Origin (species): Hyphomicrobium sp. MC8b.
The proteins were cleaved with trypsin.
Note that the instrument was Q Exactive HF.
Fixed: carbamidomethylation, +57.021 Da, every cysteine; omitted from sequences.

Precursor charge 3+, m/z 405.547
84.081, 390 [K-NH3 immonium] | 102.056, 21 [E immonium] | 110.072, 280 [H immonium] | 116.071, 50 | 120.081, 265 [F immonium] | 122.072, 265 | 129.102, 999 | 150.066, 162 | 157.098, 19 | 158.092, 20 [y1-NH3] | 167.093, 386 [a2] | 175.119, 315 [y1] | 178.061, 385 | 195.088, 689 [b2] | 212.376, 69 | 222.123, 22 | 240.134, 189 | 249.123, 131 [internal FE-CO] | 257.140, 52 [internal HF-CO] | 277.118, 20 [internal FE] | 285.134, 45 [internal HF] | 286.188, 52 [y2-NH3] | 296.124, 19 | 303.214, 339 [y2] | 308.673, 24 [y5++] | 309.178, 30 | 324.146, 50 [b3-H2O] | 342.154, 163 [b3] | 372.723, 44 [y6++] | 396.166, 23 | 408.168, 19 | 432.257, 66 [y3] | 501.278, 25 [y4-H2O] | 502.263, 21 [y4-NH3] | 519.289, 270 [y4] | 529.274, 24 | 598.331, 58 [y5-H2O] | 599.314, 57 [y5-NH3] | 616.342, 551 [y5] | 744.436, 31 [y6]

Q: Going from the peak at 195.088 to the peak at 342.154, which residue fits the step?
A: Gap of 147.066 observed, consistent with residue mass 147.068 for phenylalanine (F).

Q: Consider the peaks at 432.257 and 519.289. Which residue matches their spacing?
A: With a residue mass of 87.032, serine (S) matches the gap of 87.032.

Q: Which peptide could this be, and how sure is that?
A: GHFEKPSEKR
Assignment confidence: 99%
Next best: none found

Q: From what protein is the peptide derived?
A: Small ribosomal subunit protein bS21 (rpsU, A0A1I7MWT2, Hyphomicrobium facile), residues 34 to 43; number of other genes with the same peptide: 1.